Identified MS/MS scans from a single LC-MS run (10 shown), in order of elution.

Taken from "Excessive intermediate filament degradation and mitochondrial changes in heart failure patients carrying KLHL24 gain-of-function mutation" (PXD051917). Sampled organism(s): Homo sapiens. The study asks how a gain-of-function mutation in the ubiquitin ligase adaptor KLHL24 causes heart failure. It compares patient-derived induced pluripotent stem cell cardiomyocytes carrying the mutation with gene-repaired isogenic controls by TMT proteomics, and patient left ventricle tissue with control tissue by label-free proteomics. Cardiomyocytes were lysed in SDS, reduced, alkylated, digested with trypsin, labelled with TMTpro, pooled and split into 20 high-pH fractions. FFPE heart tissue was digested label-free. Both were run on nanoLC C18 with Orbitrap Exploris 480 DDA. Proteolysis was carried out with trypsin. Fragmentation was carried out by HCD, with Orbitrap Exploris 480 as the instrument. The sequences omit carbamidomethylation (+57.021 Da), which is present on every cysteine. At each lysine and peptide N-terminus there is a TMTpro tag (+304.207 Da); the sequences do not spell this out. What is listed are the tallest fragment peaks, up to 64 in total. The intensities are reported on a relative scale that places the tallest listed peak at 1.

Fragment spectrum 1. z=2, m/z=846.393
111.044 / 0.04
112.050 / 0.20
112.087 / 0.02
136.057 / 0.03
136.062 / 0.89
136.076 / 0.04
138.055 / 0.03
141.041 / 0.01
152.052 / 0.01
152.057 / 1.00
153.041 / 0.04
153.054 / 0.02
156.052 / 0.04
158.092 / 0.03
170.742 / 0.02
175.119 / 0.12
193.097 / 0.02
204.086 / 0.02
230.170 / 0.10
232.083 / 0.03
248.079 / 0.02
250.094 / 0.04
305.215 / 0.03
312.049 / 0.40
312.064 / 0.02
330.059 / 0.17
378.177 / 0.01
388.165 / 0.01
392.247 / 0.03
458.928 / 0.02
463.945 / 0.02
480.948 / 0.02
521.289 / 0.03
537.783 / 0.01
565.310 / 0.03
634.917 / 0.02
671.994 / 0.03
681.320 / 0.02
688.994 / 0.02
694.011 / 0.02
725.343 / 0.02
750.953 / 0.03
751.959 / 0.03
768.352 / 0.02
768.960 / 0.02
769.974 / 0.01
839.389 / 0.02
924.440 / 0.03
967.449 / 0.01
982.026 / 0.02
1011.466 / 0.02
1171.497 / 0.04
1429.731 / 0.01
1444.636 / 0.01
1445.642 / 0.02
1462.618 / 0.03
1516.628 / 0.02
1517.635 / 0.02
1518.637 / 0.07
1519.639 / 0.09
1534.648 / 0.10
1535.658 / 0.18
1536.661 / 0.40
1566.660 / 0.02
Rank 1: SECSAQCGLGYR
Estimated probability: 0.90
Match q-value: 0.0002 | Organism: Homo sapiens | Neutral mass: 1690.771 Da
Ion assignments:
immonium R-NH3	112.087
immonium Y	136.076
y1-NH3	158.092
y1	175.119
tag ion	305.215
y3-NH3	378.177
b1	392.247
b2	521.289
y5	565.310
b3	681.320
y6	725.343
b4	768.352
b5	839.389
y8	924.440
b6	967.449
y9	1011.466
y10	1171.497

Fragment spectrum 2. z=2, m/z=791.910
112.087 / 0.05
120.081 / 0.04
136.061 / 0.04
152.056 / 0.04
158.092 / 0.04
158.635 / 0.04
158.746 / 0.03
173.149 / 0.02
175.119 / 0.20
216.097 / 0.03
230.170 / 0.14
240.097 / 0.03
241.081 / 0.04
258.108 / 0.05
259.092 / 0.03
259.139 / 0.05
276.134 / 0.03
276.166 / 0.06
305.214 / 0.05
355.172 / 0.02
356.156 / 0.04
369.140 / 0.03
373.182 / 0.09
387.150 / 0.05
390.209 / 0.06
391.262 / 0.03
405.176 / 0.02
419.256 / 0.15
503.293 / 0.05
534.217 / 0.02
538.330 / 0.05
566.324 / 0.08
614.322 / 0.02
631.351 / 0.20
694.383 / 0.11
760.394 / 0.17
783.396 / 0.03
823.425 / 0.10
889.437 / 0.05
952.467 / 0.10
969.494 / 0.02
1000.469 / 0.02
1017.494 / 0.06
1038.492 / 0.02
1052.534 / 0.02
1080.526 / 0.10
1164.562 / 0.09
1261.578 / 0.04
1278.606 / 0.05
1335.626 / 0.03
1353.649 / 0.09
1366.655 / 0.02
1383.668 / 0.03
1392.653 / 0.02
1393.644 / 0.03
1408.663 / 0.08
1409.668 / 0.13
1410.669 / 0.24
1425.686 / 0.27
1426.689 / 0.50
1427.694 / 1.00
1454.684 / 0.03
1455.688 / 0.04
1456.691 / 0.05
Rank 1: NFQEEQINTR
Estimated probability: 0.99
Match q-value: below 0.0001 | Organism: Homo sapiens | Neutral mass: 1581.805 Da
Ion assignments:
immonium R-NH3	112.087
immonium F	120.081
y1-NH3	158.092
y1	175.119
y2-NH3	259.139
y2	276.166
tag ion	305.214
int QEE-H2O	369.140
y3-NH3	373.182
int QEE	387.150
y3	390.209
a1	391.262
int FQE	405.176
b1	419.256
y4	503.293
int FQEE	534.217
a2	538.330
b2	566.324
y5-NH3	614.322
y5	631.351
b3	694.383
y6	760.394
p-NH3²⁺	783.396
b4	823.425
y7	889.437
b5	952.467
y8-NH3	1000.469
y8	1017.494
a6	1052.534
b6	1080.526
y9	1164.562

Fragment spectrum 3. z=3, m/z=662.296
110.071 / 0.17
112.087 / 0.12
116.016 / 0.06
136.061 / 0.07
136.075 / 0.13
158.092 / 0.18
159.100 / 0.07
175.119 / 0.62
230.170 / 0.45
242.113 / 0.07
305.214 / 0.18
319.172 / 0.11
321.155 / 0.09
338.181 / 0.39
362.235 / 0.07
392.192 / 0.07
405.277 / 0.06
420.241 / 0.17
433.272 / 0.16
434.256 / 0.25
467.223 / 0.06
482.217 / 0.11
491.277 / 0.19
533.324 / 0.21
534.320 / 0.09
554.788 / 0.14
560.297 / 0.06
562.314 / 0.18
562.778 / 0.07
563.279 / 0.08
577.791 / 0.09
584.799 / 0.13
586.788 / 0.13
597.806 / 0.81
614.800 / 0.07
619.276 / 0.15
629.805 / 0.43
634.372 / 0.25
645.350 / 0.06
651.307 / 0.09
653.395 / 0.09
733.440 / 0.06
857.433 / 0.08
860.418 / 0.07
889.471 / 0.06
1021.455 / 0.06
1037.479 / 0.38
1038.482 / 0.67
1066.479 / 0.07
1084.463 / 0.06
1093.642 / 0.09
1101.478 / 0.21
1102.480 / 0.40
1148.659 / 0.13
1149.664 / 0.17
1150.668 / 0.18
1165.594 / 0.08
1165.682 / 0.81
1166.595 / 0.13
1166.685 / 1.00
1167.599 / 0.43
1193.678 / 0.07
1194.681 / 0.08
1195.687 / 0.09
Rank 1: GECQACDQLHFCR
Estimated probability: 0.90
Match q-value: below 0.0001 | Organism: Homo sapiens | Neutral mass: 1983.866 Da
Ion assignments:
immonium H	110.071
immonium R-NH3	112.087
y1-NH3	158.092
y1	175.119
tag ion	305.214
b1	362.235
y3	482.217
b2	491.277
y4	619.276
b3	651.307
y6	860.418
Another precursor seems to contribute: ESLVAAESGR [z=2] - y3 319.172, b3 634.372, b4 733.440, y9 889.471

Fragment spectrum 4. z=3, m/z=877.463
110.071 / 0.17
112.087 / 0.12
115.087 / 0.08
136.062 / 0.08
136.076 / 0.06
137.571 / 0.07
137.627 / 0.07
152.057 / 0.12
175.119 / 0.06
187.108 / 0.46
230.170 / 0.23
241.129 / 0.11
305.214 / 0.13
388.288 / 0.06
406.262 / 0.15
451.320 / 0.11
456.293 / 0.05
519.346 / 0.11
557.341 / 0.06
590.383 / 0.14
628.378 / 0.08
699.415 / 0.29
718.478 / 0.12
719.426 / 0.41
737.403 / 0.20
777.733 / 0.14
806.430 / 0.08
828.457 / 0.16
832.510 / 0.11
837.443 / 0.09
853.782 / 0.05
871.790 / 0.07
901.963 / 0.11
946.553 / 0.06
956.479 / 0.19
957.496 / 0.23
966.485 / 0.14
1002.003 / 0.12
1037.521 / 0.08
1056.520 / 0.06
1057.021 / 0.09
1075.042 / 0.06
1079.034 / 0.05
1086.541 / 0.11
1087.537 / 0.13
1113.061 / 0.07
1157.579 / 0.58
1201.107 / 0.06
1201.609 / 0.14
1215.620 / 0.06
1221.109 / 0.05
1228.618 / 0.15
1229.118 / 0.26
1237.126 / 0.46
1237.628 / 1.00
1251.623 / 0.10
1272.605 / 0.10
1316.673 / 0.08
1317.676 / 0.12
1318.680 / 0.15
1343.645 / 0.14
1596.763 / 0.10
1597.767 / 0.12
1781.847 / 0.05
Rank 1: TLAEINANRADAEEEAATRIPA
Estimated probability: 0.99
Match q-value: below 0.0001 | Organism: Homo sapiens | Neutral mass: 2629.367 Da
Ion assignments:
immonium R-NH3	112.087
y2	187.108
tag ion	305.214
b1	406.262
y4	456.293
b2	519.346
y5	557.341
b3	590.383
y6	628.378
y7	699.415
b4	719.426
b11²⁺	737.403
y8	828.457
b5	832.510
b13²⁺	837.443
p-NH3³⁺	871.790
b14²⁺	901.963
b6	946.553
y18²⁺	956.479
y9	957.496
b15²⁺	966.485
b16²⁺	1002.003
b17²⁺	1037.521
y20²⁺	1056.520
y20²⁺ M+1	1057.021
b18-H2O²⁺	1079.034
y10	1086.541
y10 M+1	1087.537
y21²⁺	1113.061
y11	1157.579
y12	1272.605
y13	1343.645
y15-NH3	1596.763
y15-NH3 M+1	1597.767
y17-NH3	1781.847

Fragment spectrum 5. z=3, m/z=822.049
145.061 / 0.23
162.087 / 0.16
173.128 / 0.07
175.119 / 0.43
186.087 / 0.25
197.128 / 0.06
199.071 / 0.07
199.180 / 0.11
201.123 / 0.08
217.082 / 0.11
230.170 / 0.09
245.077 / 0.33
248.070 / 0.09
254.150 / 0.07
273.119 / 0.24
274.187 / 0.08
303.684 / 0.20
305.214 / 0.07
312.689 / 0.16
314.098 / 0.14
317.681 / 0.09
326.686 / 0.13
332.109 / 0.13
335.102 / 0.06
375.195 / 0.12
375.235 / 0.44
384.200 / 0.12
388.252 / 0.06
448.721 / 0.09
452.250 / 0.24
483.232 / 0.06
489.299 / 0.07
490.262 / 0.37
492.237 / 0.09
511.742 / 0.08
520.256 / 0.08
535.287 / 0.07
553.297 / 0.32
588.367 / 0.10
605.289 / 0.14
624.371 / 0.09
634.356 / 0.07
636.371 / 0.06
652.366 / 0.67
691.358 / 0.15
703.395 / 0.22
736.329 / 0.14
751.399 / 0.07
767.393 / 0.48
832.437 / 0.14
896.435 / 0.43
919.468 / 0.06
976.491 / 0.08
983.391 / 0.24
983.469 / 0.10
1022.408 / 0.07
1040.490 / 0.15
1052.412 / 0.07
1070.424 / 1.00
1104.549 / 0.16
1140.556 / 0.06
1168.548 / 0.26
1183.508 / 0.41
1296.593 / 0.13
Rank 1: M[Oxidation]TVDESGQLISCSMDDTVR
Estimated probability: 0.99
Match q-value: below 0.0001 | Organism: Homo sapiens | Neutral mass: 2463.125 Da
Ion assignments:
int SG	145.061
int TV-CO	173.128
y1	175.119
int GQ	186.087
int ES-H2O	199.071
int TV	201.123
int ES	217.082
int DE	245.077
int SC	248.070
int SGQ	273.119
y2	274.187
tag ion	305.214
int DES-H2O	314.098
int DES	332.109
int SCS	335.102
y3	375.235
b1	452.250
b2-CH4SO	489.299
y4	490.262
b2-H2O	535.287
b2	553.297
b3-CH4SO	588.367
y5	605.289
a3	624.371
b3-H2O	634.356
b3	652.366
b4-CH4SO	703.395
y6	736.329
b4	767.393
b5-CH4SO	832.437
b5	896.435
b6-CH4SO	919.468
b7-CH4SO	976.491
y8	983.391
b6	983.469
b7	1040.490
y9-H2O	1052.412
y9	1070.424
b8-CH4SO	1104.549
a8	1140.556
b8	1168.548
y10	1183.508
y11	1296.593

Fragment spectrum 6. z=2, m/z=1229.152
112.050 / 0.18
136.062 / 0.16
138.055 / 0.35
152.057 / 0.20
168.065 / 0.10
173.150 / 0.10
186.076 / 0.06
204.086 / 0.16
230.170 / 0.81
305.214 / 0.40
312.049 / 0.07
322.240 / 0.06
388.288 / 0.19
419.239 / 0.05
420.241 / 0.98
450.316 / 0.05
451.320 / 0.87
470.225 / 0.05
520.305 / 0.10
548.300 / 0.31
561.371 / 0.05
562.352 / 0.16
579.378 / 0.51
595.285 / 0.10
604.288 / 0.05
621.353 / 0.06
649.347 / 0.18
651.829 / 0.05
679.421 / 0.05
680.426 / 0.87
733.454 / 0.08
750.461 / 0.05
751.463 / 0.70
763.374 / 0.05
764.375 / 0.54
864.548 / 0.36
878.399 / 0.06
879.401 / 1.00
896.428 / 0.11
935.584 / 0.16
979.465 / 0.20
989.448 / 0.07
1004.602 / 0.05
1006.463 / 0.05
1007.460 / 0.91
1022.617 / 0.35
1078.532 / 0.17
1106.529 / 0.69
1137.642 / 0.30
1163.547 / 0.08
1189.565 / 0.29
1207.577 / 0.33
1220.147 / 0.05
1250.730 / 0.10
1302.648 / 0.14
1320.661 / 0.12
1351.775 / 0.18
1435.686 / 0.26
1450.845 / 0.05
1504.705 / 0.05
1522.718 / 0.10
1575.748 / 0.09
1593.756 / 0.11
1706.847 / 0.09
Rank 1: DQTDDQVTIDSALATQK
Estimated probability: 0.99
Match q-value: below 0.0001 | Organism: Homo sapiens | Neutral mass: 2456.289 Da
Ion assignments:
tag ion	305.214
b1	420.241
y1	451.320
a2	520.305
b2	548.300
y2-H2O	561.371
y2-NH3	562.352
y2	579.378
a3	621.353
b3	649.347
y3	680.426
y4-H2O	733.454
y4	751.463
b4	764.375
y5	864.548
b5	879.401
y6	935.584
a6	979.465
b6-H2O	989.448
y7-H2O	1004.602
b6	1007.460
y7	1022.617
a7	1078.532
b7	1106.529
y8	1137.642
b8-H2O	1189.565
b8	1207.577
p-H2O²⁺	1220.147
y9	1250.730
b9-H2O	1302.648
b9	1320.661
y10	1351.775
b10	1435.686
y11	1450.845
b11-H2O	1504.705
b11	1522.718
b12-H2O	1575.748
b12	1593.756
b13	1706.847

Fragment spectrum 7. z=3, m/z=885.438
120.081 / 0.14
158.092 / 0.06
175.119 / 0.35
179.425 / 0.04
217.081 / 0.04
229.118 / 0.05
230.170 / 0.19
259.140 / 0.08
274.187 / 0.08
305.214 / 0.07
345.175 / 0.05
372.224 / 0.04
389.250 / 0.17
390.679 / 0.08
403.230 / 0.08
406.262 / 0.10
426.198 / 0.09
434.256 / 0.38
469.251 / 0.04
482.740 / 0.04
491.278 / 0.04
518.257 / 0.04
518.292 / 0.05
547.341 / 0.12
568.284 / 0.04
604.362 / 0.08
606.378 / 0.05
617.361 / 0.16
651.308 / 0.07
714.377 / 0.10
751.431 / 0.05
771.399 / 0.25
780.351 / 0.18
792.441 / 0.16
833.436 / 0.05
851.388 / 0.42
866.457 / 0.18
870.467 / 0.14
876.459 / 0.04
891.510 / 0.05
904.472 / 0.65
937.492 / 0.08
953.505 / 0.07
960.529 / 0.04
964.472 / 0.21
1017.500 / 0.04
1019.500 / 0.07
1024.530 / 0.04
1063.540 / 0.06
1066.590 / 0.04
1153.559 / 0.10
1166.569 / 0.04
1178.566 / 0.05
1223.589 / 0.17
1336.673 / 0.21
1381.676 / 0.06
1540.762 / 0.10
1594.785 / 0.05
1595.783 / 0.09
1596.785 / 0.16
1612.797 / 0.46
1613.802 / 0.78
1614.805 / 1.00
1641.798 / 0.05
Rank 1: EGCEAIVDTGTSLM[Oxidation]VGPVDEVR
Estimated probability: 0.99
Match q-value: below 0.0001 | Organism: Homo sapiens | Neutral mass: 2653.292 Da
Ion assignments:
y1-NH3	158.092
y1	175.119
y2	274.187
tag ion	305.214
y3	403.230
a1	406.262
b1	434.256
b2	491.278
y4	518.257
b3	651.308
y6	714.377
y7	771.399
b4	780.351
b5	851.388
y8	870.467
y9-CH4SO	953.505
b6	964.472
y9	1017.500
b7	1063.540
y10-CH4SO	1066.590
b8	1178.566
Another precursor seems to contribute: ELGFDASEVELTR [z=2] - y3 389.250, y4 518.292, b2 547.341, b3 604.362, y5 617.361, b4 751.431, y7 833.436, b5 866.457, y8 904.472, b6 937.492, y9 1019.500, b7 1024.530, y10 1166.569, y11 1223.589, y12 1336.673, b10 1381.676

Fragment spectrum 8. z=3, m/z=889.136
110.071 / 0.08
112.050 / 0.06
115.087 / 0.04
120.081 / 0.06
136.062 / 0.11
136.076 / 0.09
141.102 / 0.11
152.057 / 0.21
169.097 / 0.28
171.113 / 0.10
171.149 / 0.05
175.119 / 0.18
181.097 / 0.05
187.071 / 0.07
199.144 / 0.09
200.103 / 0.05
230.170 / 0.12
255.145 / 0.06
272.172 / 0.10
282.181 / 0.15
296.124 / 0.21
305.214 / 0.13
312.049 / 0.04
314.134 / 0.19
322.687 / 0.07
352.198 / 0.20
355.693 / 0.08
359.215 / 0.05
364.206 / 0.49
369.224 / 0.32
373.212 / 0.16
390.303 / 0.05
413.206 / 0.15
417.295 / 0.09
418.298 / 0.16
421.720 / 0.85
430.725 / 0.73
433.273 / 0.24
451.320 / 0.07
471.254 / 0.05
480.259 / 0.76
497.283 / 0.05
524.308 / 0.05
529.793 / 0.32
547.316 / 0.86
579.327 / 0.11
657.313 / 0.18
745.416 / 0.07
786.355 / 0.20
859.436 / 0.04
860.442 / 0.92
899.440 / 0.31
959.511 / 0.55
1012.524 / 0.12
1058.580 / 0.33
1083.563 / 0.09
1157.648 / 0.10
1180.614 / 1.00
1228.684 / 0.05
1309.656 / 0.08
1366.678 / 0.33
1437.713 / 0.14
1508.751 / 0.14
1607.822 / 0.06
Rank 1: QNPTDVVVAAGEPAILECQPPR
Estimated probability: 0.99
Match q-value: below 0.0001 | Organism: Homo sapiens | Neutral mass: 2664.386 Da
Ion assignments:
int PA-CO	141.102
int PA	169.097
int VA	171.113
int VV-CO	171.149
y1	175.119
int GE	187.071
int VV	199.144
int AAG	200.103
y2-NH3	255.145
y2	272.172
int PAI	282.181
int PTD-H2O	296.124
tag ion	305.214
int PTD	314.134
y3-NH3	352.198
y3	369.224
int PTDV	413.206
b1	433.273
y4-NH3	480.259
y4	497.283
int PAILE	524.308
b2	547.316
y5	657.313
b4	745.416
y6	786.355
b5	860.442
y7	899.440
b6	959.511
y8	1012.524
b7	1058.580
y9	1083.563
b8	1157.648
y10	1180.614
b9	1228.684
y11	1309.656
y12	1366.678
y13	1437.713
y14	1508.751
y15	1607.822

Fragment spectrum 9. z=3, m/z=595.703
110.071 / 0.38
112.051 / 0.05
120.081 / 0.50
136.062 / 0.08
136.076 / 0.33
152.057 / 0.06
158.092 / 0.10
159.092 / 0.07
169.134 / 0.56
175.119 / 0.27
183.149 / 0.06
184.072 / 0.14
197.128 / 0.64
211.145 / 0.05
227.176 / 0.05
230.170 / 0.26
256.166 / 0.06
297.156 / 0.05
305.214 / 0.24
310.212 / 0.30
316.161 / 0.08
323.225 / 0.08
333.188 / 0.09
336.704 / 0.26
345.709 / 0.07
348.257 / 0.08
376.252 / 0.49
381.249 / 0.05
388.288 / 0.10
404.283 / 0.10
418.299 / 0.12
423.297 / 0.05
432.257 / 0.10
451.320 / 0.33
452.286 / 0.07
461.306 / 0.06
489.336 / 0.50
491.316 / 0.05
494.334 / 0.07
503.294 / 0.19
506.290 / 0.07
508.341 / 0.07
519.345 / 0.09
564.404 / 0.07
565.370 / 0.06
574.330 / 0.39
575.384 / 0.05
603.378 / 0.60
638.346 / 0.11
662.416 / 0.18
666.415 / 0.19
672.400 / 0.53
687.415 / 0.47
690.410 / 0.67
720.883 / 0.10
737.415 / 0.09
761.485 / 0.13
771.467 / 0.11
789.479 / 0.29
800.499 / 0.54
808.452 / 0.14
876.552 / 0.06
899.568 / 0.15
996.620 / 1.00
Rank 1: ALNSVPVIIAAVGTR
Estimated probability: 0.99
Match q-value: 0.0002 | Organism: Homo sapiens | Neutral mass: 1784.087 Da
Ion assignments:
y1-NH3	158.092
int VP-CO	169.134
y1	175.119
int VP	197.128
int II	227.176
int IAA	256.166
tag ion	305.214
int PVI	310.212
y3-NH3	316.161
y3	333.188
a1	348.257
b1	376.252
int PVII	423.297
y4	432.257
b2	489.336
int PVIIA	494.334
y5	503.294
int PVIIAA	565.370
y6	574.330
a3	575.384
b3	603.378
a4	662.416
b4-H2O	672.400
y7	687.415
b4	690.410
a5	761.485
b5-H2O	771.467
b5	789.479
y8	800.499
y9	899.568
y10	996.620

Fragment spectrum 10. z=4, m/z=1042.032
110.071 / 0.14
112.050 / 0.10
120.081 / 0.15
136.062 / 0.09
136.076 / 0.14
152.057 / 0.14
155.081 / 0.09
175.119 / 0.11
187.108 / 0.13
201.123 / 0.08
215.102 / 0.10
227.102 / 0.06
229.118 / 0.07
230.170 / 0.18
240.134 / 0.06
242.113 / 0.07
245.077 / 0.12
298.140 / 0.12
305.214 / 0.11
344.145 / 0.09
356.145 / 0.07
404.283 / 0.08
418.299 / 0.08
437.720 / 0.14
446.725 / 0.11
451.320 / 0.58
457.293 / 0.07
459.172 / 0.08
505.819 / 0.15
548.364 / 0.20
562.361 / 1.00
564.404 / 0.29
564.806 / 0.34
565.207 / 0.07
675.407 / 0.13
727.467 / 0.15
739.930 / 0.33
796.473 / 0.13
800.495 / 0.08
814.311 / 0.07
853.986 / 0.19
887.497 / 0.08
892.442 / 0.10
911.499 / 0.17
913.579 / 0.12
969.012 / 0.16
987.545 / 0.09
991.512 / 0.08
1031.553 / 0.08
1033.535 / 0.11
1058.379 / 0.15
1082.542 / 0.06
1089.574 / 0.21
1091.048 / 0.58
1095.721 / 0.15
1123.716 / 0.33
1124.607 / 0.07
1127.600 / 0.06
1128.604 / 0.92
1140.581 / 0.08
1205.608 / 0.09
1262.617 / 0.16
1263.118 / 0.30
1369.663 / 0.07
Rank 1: IRPEIPIPEELDDDEDVEDVDLSVPGSCYLK
Estimated probability: 0.99
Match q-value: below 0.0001 | Organism: Homo sapiens | Neutral mass: 4164.099 Da
Ion assignments:
immonium Y	136.076
int PG	155.081
int SV	187.108
int LS	201.123
int DV	215.102
int PE	227.102
int LD	229.118
int PGS	242.113
int DE	245.077
tag ion	305.214
int LDD	344.145
int PEE	356.145
b1	418.299
y1	451.320
b5²⁺	457.293
int LDDD	459.172
b6²⁺	505.819
b7²⁺	562.361
y2	564.404
y7²⁺	564.806
int PGSCY	565.207
b9²⁺	675.407
y3	727.467
b10²⁺	739.930
b11²⁺	796.473
b4	800.495
b12²⁺	853.986
y4	887.497
b13²⁺	911.499
b5	913.579
b14²⁺	969.012
y6	1031.553
b15²⁺	1033.535
b16-NH3²⁺	1082.542
b16²⁺	1091.048
a7	1095.721
b7	1123.716
y7	1128.604
b17²⁺	1140.581
b19²⁺	1262.617
b19²⁺ M+1	1263.118
b21²⁺	1369.663